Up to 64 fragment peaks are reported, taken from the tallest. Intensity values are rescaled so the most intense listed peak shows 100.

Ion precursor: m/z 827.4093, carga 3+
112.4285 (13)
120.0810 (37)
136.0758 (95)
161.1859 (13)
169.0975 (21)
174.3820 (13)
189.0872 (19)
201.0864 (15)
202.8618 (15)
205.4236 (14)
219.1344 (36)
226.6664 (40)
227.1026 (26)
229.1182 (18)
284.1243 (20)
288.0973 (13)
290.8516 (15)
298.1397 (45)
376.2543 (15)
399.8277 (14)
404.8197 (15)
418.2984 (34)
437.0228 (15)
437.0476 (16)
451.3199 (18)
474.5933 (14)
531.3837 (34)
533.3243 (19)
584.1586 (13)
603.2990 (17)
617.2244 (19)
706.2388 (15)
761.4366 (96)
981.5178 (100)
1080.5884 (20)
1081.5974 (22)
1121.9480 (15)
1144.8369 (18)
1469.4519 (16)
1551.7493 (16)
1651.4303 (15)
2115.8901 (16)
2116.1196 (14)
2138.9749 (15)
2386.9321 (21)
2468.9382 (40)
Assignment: [TMTpro]-LIDDYGVEEEPAELPEGTSL - 0.90
PTMs: a TMTpro tag on the N-terminus | Elemental formula: C103[13C]7H171N21[15N]2O41 | Theoretical neutral mass: 2479.2178 Da | Precursor error: -4.7 ppm | Intensity explained: 45% | Bond coverage: 7 of 19 | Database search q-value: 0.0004 | Organism: Homo sapiens | Observed mass: 2479.206 Da | Specificity: one end was not made by the enzyme
Peaks accounted for:
112.4285 (13) ?
120.0810 (37) ?
136.0758 (95) imm Y
161.1859 (13) ?
169.0975 (21) ?
174.3820 (13) ?
189.0872 (19) ?
201.0864 (15) ?
202.8618 (15) ?
205.4236 (14) ?
219.1344 (36) y2
226.6664 (40) ?
227.1026 (26) ?
229.1182 (18) ?
284.1243 (20) PEG internal
288.0973 (13) ?
290.8516 (15) ?
298.1397 (45) EPA internal
376.2543 (15) ?
399.8277 (14) ?
404.8197 (15) ?
418.2984 (34) b1
437.0228 (15) ?
437.0476 (16) ?
451.3199 (18) ?
474.5933 (14) ?
531.3837 (34) b2
533.3243 (19) ?
584.1586 (13) ?
603.2990 (17) y6
617.2244 (19) ?
706.2388 (15) ?
761.4366 (96) b4
981.5178 (100) b6
1080.5884 (20) b7
1081.5974 (22) b7 iso1
1121.9480 (15) ?
1144.8369 (18) ?
1469.4519 (16) ?
1551.7493 (16) ?
1651.4303 (15) ?
2115.8901 (16) ?
2116.1196 (14) ?
2138.9749 (15) ?
2386.9321 (21) ?
2468.9382 (40) ?

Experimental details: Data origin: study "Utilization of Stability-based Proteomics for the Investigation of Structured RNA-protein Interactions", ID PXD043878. The sample was taken from Homo sapiens. Sample conditions: strain: LNCaP; material: nuclear lysate. Protease: trypsin. Spectra from Orbitrap Exploris 480, fragmentation method HCD.